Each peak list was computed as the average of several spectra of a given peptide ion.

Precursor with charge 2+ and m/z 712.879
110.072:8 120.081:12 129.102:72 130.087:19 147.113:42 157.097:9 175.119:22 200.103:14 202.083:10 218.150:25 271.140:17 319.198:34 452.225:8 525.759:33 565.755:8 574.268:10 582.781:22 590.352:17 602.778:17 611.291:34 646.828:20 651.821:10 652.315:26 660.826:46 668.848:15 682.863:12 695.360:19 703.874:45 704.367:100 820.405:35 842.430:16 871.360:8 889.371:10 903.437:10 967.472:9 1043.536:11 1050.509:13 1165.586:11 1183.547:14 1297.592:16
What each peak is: 110.07 immonium H, 175.12 y1+, 668.85 y12-NH3++, 703.87 precursor-H2O++, 704.37 precursor-NH3++, 1043.54 y9+
Rank 1: APGRYNLHLGGNR (60%); else something else (40%)

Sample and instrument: The sample under study is from Escherichia coli. The fragmentation method was HCD.